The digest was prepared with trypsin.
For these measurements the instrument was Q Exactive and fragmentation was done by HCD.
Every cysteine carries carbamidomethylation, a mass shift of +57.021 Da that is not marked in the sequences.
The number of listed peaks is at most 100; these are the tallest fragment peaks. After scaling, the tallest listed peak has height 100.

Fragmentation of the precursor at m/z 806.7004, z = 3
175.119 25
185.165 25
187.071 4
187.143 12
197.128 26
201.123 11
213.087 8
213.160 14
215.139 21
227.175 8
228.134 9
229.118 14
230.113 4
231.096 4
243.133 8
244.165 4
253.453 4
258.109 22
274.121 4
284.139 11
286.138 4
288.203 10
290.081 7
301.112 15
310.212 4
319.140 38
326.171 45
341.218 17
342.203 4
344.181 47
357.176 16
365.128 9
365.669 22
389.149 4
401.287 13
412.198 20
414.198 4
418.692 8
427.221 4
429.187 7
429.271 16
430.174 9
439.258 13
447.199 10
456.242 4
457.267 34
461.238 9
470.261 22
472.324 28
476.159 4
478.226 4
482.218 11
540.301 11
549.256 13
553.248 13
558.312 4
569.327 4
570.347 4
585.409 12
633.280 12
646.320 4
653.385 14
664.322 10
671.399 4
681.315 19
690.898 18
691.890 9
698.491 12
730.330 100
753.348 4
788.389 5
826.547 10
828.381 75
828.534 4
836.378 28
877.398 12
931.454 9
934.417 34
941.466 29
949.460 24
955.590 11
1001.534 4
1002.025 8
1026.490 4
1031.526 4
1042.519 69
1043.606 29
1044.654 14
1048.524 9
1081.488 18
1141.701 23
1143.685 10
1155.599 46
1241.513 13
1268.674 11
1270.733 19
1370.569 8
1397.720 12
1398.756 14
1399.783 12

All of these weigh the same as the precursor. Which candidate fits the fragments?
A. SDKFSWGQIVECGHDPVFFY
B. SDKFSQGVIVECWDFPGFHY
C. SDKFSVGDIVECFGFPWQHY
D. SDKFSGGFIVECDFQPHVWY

Best fit: C
b and y ions with a match: 1 for A, 2 for B, 16 for C and 1 for D.

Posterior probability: 0.99
Ion assignments:
319.140 y2 +HY
447.199 y3 +Q
633.280 y4 +W
730.330 y5 +P
365.669 y5++
877.398 y6 +F
934.417 y7 +G
1081.488 y8 +F
1241.513 y9 +C
1370.569 y10 +E
478.226 b4
664.322 b6 +SV
836.378 b8 +GD
418.692 b8++
949.460 b9 +I
1048.524 b10 +V
429.187 y3-H2O
430.174 y3-NH3
646.320 b6-H2O
931.454 b9-H2O
286.138 int GDI
342.203 int IVE
365.128 int CFG
389.149 int VEC
412.198 int PWQ
549.256 int PWQH